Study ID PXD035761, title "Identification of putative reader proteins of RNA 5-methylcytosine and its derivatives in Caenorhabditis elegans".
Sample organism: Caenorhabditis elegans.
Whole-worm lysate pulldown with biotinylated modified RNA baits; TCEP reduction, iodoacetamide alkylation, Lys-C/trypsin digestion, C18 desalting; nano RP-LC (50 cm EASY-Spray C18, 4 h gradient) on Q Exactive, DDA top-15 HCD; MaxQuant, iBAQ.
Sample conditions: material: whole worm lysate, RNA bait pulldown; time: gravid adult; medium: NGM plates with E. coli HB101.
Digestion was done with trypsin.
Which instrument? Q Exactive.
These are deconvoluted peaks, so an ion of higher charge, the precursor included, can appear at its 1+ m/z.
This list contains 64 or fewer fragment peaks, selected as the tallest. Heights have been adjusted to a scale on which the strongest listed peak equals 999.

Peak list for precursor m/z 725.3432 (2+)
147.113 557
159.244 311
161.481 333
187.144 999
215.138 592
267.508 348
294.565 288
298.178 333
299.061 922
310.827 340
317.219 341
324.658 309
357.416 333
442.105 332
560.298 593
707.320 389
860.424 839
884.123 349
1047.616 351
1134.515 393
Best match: ITTNC[+57.0215]NWDQAVK
Estimated confidence: confident, 99%
Alternative assignments: -
Modifications: carbamidomethylation on C5
Molecular formula: C61H96N18O21S
Calculated monoisotopic mass: 1448.6718 Da
Precursor error: +0.0 ppm
Matched intensity: 50%
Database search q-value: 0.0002
Observed mass: 1448.672 Da
Fragment annotation: [(187.144, "a2"), (860.424, "y7"), (560.298, "y5"), (215.138, "b2"), (147.113, "y1"), (1134.515, "y9"), (317.219, "y3"), (298.178, "b3-18")]